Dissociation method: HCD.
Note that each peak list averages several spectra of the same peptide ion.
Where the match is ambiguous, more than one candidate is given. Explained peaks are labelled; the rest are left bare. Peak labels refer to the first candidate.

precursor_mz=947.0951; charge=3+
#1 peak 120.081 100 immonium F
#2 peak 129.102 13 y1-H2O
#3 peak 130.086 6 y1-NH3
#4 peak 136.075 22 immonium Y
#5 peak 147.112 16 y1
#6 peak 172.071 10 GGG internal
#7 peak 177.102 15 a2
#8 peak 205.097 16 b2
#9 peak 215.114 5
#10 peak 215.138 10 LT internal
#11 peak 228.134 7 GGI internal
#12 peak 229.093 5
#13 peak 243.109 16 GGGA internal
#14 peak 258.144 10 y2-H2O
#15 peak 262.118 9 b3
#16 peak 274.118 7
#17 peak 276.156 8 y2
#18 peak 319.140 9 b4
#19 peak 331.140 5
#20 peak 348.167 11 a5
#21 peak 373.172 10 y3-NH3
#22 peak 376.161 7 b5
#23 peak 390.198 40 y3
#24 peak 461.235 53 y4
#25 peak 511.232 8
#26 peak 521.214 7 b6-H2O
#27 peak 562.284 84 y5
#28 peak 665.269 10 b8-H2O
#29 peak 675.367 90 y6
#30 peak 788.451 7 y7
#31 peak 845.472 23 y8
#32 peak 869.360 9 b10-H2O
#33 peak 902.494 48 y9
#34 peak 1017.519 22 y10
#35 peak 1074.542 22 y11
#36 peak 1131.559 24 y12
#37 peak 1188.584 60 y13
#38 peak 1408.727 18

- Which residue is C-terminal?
  K, lysine.

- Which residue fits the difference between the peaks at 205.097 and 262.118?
  It works out to 57.021, which fits glycine (G) (residue mass 57.021).

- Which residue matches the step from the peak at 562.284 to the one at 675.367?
  Here the gap is 113.083, a match for leucine or isoleucine (L/I) with its residue mass of 113.084.

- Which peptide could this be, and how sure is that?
    GFGGGYGSGFGGFGGFGGGAGGGDGGILTANEK (0.99)